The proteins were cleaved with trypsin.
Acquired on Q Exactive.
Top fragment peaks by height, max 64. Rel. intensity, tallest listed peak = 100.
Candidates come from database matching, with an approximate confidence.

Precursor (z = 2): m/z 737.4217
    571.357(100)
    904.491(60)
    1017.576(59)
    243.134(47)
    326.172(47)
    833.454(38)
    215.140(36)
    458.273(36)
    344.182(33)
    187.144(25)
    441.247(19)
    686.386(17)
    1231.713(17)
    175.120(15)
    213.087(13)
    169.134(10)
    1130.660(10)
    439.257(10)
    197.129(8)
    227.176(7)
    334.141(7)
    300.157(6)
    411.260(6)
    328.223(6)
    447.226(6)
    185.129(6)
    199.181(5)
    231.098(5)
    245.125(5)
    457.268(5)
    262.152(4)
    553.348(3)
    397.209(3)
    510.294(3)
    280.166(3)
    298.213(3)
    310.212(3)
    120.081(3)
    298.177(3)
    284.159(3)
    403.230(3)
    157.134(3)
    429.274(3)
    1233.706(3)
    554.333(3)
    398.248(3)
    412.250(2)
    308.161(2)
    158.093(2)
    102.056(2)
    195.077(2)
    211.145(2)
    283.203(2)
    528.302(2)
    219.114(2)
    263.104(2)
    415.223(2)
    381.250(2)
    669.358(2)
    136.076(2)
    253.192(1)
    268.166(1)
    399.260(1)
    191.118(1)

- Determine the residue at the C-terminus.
  Arginine (R)

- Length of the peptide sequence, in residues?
  Residue count: 13.

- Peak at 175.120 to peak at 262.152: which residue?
  Difference 87.032, in line with serine (S) (residue mass 87.032).

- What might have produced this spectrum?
  IETILAFDIPVSR, probability 0.99

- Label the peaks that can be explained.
  102.056 [Imm-E] | 120.081 [Imm-F] | 157.134 [int LA-28] | 158.093 [y1-17] | 169.134 [int PV-28] | 175.120 [y1] | 185.129 [int LA] | 191.118 [int AF-28] | 197.129 [int PV] | 199.181 [int IL-28] | 211.145 [int IP] | 213.087 [int ET-18] | 215.140 [a2] | 219.114 [int AF] | 227.176 [int IL] | 231.098 [int ET] | 243.134 [b2] | 245.125 [y2-17] | 262.152 [y2] | 263.104 [int FD] | 284.159 [int PVS] | 298.213 [int ILA] | 310.212 [int IPV] | 326.172 [b3-18] | 328.223 [int TIL] | 334.141 [int AFD] | 344.182 [b3] | 399.260 [int TILA] | 429.274 [a4] | 439.257 [b4-18] | 441.247 [y4-17] | 447.226 [int LAFD] | 457.268 [b4] | 458.273 [y4] | 553.348 [y5-18] | 554.333 [y5-17] | 571.357 [y5] | 669.358 [y6-17] | 686.386 [y6] | 833.454 [y7] | 904.491 [y8] | 1017.576 [y9] | 1130.660 [y10] | 1231.713 [y11]

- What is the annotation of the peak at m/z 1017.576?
  The ion at m/z 1017.576 is y9, corresponding to the last 9 residues (LAFDIPVSR), charge 1+.